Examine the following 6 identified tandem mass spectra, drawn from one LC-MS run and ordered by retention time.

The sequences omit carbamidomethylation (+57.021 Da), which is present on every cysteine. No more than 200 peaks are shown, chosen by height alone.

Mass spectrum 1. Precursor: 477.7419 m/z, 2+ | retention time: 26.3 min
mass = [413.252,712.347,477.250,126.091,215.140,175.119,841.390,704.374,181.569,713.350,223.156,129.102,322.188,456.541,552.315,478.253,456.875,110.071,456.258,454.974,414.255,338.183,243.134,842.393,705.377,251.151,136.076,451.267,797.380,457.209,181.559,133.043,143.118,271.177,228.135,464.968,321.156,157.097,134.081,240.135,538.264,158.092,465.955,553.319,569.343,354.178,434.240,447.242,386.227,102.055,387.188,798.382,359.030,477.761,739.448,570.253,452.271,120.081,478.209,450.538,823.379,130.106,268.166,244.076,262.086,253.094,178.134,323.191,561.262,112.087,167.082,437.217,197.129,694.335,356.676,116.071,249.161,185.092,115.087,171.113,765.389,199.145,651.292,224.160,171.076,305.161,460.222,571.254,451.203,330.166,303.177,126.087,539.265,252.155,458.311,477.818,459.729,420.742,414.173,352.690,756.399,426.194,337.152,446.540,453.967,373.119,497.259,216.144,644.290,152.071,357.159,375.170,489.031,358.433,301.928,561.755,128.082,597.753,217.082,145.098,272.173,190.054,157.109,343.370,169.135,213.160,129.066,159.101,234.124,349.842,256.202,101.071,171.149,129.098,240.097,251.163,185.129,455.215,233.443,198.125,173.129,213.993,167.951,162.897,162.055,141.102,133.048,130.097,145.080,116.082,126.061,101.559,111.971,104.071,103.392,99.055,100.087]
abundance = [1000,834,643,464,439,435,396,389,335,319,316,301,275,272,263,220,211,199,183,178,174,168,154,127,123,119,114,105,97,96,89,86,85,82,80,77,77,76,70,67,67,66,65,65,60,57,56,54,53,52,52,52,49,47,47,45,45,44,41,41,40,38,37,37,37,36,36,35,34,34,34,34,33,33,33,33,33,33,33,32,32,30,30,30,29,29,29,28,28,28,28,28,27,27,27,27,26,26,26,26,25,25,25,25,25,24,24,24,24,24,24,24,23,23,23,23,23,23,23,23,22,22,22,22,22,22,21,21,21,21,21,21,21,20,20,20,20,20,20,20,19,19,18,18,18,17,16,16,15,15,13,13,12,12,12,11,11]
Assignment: LECTIYR (0.99)
Calculated monoisotopic mass: 953.4641 Da
Protein match: NAD(+) kinase (UTR1, P21373)
Location: 269-275
Precursor neutral mass: 953.469 Da
Annotation: y1 175.119 | y2 338.183 | y3 451.267 | y4 552.315 | y5 712.347 | y5++ 356.676 | y6 841.390 | b2 243.134 | y1-H2O 157.109 | y1-NH3 158.092 | y2-NH3 321.156 | y3-NH3 434.240 | y5-H2O 694.335 | y6-H2O 823.379 | a2 215.140 | a3 375.170 | immonium E 102.055 | immonium R-NH3 112.087 | immonium C(cam) 133.043 | immonium Y 136.076 | a2 isotope 216.144 | y3 isotope 452.271 | y4 isotope 553.319 | y5 isotope 713.350 | y6 isotope 842.393

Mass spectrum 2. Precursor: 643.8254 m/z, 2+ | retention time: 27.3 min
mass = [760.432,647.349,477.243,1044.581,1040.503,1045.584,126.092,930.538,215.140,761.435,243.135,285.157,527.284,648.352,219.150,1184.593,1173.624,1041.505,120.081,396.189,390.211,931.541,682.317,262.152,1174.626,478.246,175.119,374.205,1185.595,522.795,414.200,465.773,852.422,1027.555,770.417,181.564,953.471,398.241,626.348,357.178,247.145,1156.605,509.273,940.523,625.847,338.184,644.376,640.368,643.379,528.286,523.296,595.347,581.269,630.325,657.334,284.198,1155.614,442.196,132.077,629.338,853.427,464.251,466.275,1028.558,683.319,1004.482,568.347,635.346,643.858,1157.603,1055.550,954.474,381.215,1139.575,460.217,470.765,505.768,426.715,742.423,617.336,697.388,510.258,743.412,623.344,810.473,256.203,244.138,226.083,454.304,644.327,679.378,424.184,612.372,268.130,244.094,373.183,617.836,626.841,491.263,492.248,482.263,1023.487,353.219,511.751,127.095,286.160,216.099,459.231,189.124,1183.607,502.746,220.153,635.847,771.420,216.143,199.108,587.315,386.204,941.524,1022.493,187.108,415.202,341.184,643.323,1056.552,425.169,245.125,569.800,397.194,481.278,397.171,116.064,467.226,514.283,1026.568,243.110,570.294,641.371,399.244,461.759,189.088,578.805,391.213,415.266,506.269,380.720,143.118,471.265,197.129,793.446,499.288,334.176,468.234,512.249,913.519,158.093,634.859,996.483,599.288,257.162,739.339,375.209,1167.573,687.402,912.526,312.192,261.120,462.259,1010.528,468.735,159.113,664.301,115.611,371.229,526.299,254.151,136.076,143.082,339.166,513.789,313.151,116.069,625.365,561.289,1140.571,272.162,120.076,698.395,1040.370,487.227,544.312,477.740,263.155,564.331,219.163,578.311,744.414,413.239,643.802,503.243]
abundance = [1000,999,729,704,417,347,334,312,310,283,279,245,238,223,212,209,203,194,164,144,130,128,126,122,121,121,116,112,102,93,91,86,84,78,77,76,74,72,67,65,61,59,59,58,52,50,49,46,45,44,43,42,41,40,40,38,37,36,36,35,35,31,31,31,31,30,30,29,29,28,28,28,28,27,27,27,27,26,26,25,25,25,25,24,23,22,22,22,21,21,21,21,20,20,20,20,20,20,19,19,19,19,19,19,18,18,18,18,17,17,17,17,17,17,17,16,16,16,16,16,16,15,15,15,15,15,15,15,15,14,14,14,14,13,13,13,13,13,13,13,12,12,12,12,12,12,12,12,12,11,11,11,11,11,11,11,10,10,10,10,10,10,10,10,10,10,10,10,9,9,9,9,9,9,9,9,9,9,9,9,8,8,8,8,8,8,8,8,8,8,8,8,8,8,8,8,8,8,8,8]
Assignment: FVSTK(+42.01)TNEYR (0.99)
Calculated monoisotopic mass: 1285.6303 Da
Protein match: Large ribosomal subunit protein eL22A (RPL22A, P05749)
Location: 95-104
Precursor neutral mass: 1285.636 Da
Annotation: y1 175.119 | y2 338.184 | y3 467.226 | y4 581.269 | y5 682.317 | y6 852.422 | y6++ 426.715 | y7 953.471 | y7++ 477.243 | y8 1040.503 | y9 1139.575 | y9++ 570.294 | b2 247.145 | b3 334.176 | y1-NH3 158.093 | y5-H2O 664.301 | y8-H2O 1022.493 | y8-H2O++ 511.751 | y9-H2O++ 561.289 | b5-H2O 587.315 | a2 219.150 | internal-K(+42.01)TN 386.204 | immonium F 120.081 | immonium K(ac)-NH3 126.092 | immonium Y 136.076 | immonium K(ac) 143.118 | immonium K(ac)-NH3 isotope 127.095 | a2 isotope 220.153 | y7++ isotope 477.740 | y8-H2O++ isotope 512.249 | y5 isotope 683.319 | y6 isotope 853.427 | y7 isotope 954.474 | y8 isotope 1041.505 | y9 isotope 1140.571

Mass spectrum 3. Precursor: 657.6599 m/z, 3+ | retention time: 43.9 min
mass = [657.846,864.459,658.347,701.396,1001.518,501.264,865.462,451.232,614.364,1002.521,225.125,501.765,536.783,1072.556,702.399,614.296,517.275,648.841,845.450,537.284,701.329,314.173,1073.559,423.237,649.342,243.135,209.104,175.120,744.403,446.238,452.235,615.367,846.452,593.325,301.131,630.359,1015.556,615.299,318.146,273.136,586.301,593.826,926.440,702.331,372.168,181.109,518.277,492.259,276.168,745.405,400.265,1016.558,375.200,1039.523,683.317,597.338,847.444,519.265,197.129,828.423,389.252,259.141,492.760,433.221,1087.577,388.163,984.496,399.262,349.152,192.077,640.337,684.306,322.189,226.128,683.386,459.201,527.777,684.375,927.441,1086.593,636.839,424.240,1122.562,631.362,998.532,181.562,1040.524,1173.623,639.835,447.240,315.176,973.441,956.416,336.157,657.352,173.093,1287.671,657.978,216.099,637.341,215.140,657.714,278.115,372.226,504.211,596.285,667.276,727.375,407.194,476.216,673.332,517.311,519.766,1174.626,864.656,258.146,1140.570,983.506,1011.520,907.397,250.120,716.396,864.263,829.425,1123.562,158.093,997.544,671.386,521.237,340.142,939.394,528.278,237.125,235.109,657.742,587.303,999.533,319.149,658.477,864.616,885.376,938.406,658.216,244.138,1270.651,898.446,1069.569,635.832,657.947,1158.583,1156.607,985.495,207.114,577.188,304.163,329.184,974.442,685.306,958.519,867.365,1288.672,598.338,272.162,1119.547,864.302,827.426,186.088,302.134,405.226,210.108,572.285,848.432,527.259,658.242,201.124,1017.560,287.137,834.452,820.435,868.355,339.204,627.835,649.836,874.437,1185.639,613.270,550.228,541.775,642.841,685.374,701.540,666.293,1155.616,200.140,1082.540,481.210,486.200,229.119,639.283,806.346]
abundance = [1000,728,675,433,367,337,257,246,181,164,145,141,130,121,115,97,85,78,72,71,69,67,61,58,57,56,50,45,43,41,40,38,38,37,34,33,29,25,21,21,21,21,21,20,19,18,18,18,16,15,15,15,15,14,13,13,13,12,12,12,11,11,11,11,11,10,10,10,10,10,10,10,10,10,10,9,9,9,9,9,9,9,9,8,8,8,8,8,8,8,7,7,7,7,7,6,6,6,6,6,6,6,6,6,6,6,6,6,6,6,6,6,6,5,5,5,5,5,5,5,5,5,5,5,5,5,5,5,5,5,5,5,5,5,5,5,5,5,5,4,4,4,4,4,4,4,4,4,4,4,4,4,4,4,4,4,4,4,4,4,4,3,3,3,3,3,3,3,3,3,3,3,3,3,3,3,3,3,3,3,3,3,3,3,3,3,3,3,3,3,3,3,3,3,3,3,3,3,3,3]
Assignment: ATYANYNSAK(+42.01)TNLAAAER (0.90)
Calculated monoisotopic mass: 1969.9494 Da
Protein match: V-type proton ATPase subunit C (VMA5, P31412)
Location: 147-164
Precursor neutral mass: 1969.958 Da
Annotation: y1 175.120 | y2 304.163 | y3 375.200 | y4 446.238 | y5 517.275 | y5++ 259.141 | y6 630.359 | y7 744.403 | y8 845.450 | y9 1015.556 | y10 1086.593 | y11 1173.623 | y12 1287.671 | b2 173.093 | b3 336.157 | b4 407.194 | b5 521.237 | b6 684.306 | b8 885.376 | b9 956.416 | y1-NH3 158.093 | y2-NH3 287.137 | y7-NH3 727.375 | y8-NH3 828.423 | y9-H2O 997.544 | y9-NH3 998.532 | y10-NH3 1069.569 | y11-H2O 1155.616 | y11-NH3 1156.607 | y12-NH3 1270.651 | b3-H2O 318.146 | b5-NH3 504.211 | b6-H2O 666.293 | b6-NH3 667.276 | b8-H2O 867.365 | b8-NH3 868.355 | b9-H2O 938.406 | b9-NH3 939.394 | b3-H2O isotope 319.149 | y4 isotope 447.240 | y5 isotope 518.277 | y6 isotope 631.362 | b6 isotope 685.306 | y7 isotope 745.405 | y8-NH3 isotope 829.425 | y8 isotope 846.452 | y9-NH3 isotope 999.533 | y9 isotope 1016.558 | y9 2nd isotope 1017.560 | y11 isotope 1174.626 | y12 isotope 1288.672

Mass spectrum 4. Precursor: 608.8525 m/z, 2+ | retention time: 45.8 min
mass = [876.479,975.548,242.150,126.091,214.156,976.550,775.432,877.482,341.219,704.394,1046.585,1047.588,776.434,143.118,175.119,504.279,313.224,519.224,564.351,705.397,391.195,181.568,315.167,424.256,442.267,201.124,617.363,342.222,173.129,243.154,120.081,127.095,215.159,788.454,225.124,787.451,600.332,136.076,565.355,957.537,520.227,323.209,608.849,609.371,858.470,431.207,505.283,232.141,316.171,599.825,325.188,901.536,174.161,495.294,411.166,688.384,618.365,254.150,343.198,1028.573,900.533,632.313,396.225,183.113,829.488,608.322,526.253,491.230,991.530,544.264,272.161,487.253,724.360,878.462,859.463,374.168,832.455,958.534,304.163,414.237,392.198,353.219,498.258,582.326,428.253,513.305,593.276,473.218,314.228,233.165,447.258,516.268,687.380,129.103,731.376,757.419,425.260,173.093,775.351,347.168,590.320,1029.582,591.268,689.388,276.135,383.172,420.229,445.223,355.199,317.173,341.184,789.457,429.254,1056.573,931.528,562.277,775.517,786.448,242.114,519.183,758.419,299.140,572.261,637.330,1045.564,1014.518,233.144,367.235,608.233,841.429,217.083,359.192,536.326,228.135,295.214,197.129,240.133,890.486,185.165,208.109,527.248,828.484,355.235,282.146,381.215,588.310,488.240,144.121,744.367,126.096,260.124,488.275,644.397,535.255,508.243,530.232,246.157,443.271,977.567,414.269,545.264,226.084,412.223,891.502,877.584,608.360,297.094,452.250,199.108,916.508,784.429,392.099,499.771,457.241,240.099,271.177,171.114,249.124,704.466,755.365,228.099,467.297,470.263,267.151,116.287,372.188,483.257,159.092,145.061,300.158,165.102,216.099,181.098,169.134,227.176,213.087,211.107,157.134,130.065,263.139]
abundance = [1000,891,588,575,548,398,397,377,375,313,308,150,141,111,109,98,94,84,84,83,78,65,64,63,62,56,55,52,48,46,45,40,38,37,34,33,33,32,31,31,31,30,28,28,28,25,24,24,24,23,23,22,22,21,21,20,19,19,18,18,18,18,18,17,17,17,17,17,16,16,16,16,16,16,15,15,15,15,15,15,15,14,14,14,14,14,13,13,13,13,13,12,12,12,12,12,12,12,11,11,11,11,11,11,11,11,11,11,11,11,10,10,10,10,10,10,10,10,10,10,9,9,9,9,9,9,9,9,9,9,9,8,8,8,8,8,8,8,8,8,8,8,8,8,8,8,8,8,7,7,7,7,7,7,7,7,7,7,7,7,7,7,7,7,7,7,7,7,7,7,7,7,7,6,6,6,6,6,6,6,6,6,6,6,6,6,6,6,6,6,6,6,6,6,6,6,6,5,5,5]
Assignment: K(+42.01)AVTASILSER (0.99)
Calculated monoisotopic mass: 1215.6823 Da
Protein match: 5-oxoprolinase (OXP1, P28273)
Location: 1215-1225
Precursor neutral mass: 1215.690 Da
Annotation: y1 175.119 | y2 304.163 | y3 391.195 | y4 504.279 | y5 617.363 | y6 704.394 | y7 775.432 | y8 876.479 | y9 975.548 | y9++ 488.275 | y10 1046.585 | b2 242.150 | b3 341.219 | b4 442.267 | b5 513.305 | b6 600.332 | y3-NH3 374.168 | y4-NH3 487.253 | y7-H2O 757.419 | y8-H2O 858.470 | y9-H2O 957.537 | y10-H2O 1028.573 | b2-NH3 225.124 | b3-H2O 323.209 | b4-H2O 424.256 | b5-H2O 495.294 | b6-H2O 582.326 | a1 143.118 | a2 214.156 | a3 313.224 | a4 414.269 | parent++ 608.849 | internal-AV 171.114 | internal-TA 173.093 | internal-VT-CO 173.129 | internal-VT-H2O 183.113 | internal-VT 201.124 | internal-SE 217.083 | internal-IL 227.176 | internal-TAS-H2O 242.114 | internal-AVT-H2O 254.150 | internal-TAS 260.124 | internal-AVT 272.161 | internal-AVTA 343.198 | internal-VTAS 359.192 | immonium K(ac)-NH3 126.091 | immonium K(ac)-NH3 isotope 127.095 | a1 isotope 144.121 | a2 isotope 215.159 | b2 isotope 243.154 | a3 isotope 314.228 | b3 isotope 342.222 | y3 isotope 392.198 | b4-H2O isotope 425.260 | b4 isotope 443.271 | y4 isotope 505.283 | y5 isotope 618.365 | y6 isotope 705.397 | y7-H2O isotope 758.419 | y7 isotope 776.434 | y8 isotope 877.482 | y9-H2O isotope 958.534 | y9 isotope 976.550 | y10-H2O isotope 1029.582 | y10 isotope 1047.588

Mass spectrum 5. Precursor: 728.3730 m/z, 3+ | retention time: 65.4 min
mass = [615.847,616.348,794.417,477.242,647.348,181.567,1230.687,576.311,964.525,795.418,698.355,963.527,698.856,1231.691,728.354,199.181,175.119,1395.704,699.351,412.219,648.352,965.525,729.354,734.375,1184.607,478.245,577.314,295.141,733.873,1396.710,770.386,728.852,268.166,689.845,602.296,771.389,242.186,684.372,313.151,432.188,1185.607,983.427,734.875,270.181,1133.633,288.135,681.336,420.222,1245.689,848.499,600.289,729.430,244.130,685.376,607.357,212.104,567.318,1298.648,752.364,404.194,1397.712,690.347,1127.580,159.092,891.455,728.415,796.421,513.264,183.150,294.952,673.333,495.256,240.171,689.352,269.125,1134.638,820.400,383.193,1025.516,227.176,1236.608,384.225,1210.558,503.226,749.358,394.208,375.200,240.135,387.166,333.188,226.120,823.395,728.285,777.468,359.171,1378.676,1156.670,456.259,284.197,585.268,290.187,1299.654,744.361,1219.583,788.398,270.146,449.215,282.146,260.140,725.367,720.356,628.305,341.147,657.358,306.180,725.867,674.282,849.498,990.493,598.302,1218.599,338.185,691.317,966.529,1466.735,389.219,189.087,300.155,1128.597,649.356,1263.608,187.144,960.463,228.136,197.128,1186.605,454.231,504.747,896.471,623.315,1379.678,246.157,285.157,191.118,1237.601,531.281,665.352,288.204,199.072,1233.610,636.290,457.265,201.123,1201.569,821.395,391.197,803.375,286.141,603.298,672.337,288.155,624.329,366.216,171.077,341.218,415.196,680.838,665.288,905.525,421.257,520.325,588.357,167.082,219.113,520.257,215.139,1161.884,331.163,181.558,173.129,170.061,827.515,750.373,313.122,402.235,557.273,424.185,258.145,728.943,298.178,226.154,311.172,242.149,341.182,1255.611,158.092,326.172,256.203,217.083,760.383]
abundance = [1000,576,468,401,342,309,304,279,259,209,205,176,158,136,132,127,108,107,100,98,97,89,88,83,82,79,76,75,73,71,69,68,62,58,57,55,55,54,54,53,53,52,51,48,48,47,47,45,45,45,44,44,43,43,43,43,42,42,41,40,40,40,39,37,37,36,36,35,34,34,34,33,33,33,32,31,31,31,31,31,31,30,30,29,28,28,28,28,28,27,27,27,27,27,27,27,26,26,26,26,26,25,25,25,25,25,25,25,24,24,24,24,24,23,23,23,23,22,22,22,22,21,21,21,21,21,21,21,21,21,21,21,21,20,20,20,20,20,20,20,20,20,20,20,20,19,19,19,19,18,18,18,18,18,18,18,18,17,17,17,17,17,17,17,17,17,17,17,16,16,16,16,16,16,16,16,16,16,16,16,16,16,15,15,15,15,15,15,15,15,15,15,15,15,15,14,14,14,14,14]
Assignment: AATSVTWAPNGYK(+42.01)FAVGSSAR (0.99)
Calculated monoisotopic mass: 2182.0807 Da
Protein match: Actin-related protein 2/3 complex subunit 1 (ARC40, P38328)
Location: 109-129
Precursor neutral mass: 2182.097 Da
Annotation: y1 175.119 | y2 246.157 | y3 333.188 | y4 420.222 | y5 477.242 | y6 576.311 | y7 647.348 | y8 794.417 | y9 964.525 | y10 1127.580 | y11 1184.607 | y12 1298.648 | y13 1395.704 | y13++ 698.355 | y14 1466.735 | y14++ 733.873 | b3 244.130 | b4 331.163 | b6 531.281 | b8 788.398 | b12 1219.583 | y1-NH3 158.092 | y13-NH3 1378.676 | y13-H2O++ 689.352 | y13-NH3++ 689.845 | y14-NH3++ 725.367 | b3-H2O 226.120 | b4-H2O 313.151 | b5-H2O 412.219 | b6-H2O 513.264 | b8-H2O 770.386 | b12-H2O 1201.569 | b19-H2O++ 960.463 | internal-TS-H2O 171.077 | internal-VT-CO 173.129 | internal-TS 189.087 | internal-FA-CO 191.118 | internal-VT 201.123 | internal-PN 212.104 | internal-FA 219.113 | internal-AVG 228.136 | internal-TW-CO 260.140 | internal-PNG 269.125 | internal-TSV-H2O 270.146 | internal-TW 288.135 | internal-TSV 288.155 | internal-TWA 359.171 | internal-K(+42.01)FA 389.219 | internal-GYK(+42.01) 391.197 | internal-PNGY 432.188 | internal-PNGYK(+42.01) 602.296 | internal-PNGYK(+42.01)F 749.358 | immonium W 159.092 | y5 isotope 478.245 | y6 isotope 577.314 | internal-PNGYK(+42.01) isotope 603.298 | y7 isotope 648.352 | y7 2nd isotope 649.356 | y13-NH3++ isotope 690.347 | y13++ isotope 698.856 | y14-NH3++ isotope 725.867 | y14++ isotope 734.375 | y14++ 2nd isotope 734.875 | b8-H2O isotope 771.389 | y8 isotope 795.418 | y8 2nd isotope 796.421 | y9 isotope 965.525 | y9 2nd isotope 966.529 | y11 isotope 1185.607 | y11 2nd isotope 1186.605 | y12 isotope 1299.654 | y13-NH3 isotope 1379.678 | y13 isotope 1396.710 | y13 2nd isotope 1397.712

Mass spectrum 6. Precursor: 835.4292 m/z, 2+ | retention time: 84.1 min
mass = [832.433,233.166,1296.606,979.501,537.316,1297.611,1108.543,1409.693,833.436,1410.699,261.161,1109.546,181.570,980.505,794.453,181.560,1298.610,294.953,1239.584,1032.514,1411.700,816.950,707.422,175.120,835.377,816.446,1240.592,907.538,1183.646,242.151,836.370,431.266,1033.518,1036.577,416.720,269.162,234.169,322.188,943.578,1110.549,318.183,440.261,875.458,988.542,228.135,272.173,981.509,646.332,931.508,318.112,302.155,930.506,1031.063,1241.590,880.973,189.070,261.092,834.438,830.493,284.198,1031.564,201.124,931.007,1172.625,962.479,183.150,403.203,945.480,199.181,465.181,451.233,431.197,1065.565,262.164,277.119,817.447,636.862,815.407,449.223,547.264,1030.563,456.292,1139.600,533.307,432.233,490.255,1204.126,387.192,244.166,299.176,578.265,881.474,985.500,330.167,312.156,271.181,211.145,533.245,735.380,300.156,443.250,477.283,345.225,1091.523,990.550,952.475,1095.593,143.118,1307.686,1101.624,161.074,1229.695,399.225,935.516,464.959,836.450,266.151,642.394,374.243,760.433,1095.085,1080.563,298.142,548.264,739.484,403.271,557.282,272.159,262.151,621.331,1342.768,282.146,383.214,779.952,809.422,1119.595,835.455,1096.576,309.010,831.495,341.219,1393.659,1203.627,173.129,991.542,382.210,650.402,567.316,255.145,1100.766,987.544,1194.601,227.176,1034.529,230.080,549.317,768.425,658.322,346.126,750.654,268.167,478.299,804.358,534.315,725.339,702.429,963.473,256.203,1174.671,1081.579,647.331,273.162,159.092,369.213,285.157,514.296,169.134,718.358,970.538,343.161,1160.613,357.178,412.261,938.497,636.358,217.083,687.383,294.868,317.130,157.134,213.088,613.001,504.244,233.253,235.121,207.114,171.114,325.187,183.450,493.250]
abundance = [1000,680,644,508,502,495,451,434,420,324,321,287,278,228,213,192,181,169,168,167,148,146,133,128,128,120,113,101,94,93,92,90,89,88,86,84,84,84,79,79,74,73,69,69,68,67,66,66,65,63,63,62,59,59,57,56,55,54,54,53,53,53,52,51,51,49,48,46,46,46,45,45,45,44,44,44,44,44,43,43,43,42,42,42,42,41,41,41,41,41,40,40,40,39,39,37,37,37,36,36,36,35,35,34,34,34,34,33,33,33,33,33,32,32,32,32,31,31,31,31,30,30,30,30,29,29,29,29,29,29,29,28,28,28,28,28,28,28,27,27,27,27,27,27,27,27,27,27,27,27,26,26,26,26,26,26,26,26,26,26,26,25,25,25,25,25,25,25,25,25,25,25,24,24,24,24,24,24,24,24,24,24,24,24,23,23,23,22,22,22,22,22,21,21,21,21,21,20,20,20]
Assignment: FILGMEFPNK(+42.01)EFR (0.99)
Calculated monoisotopic mass: 1668.8334 Da
Protein match: Post-transcriptional regulator MKT1 (MKT1, P40850)
Location: 223-235
Precursor neutral mass: 1668.844 Da
Annotation: y1 175.120 | y2 322.188 | y3 451.233 | y4 621.331 | y5 735.380 | y6 832.433 | y6++ 416.720 | y7 979.501 | y7++ 490.255 | y8 1108.543 | y9 1239.584 | y10 1296.606 | y11 1409.693 | b2 261.161 | b3 374.243 | b4 431.266 | y5-NH3 718.358 | y6-NH3 815.407 | y7-NH3 962.479 | y8-NH3 1091.523 | a2 233.166 | a4 403.271 | internal-GM-CO 161.074 | internal-LG 171.114 | internal-GM 189.070 | internal-IL-CO 199.181 | internal-IL 227.176 | internal-ME 261.092 | internal-K(+42.01)E-CO 272.159 | internal-EF 277.119 | internal-K(+42.01)E-H2O 282.146 | internal-ILG 284.198 | internal-NK(+42.01) 285.157 | internal-K(+42.01)E 300.156 | internal-LGM 302.155 | internal-GME 318.112 | internal-PNK(+42.01) 382.210 | internal-LGME 431.197 | internal-GMEF 465.181 | internal-PNK(+42.01)EF 658.322 | immonium K(ac) 143.118 | a2 isotope 234.169 | b2 isotope 262.164 | y6 isotope 833.436 | y6 2nd isotope 834.438 | y7 isotope 980.505 | y7 2nd isotope 981.509 | y8 isotope 1109.546 | y8 2nd isotope 1110.549 | y9 isotope 1240.592 | y9 2nd isotope 1241.590 | y10 isotope 1297.611 | y10 2nd isotope 1298.610 | y11 isotope 1410.699 | y11 2nd isotope 1411.700

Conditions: The biological material was derived from Saccharomyces cerevisiae. Bead-beating lysis, reduction/alkylation, LysC digestion (or Sulfo-NHS acetylation plus trypsin for Lys variants), C18 stage-tip desalting; C18 nanoLC 95-min gradient, Orbitrap Eclipse data-dependent HCD MS/MS. Peptides were generated by digestion with trypsin. Mass spectrometer: Orbitrap Eclipse. Fragmentation method: HCD.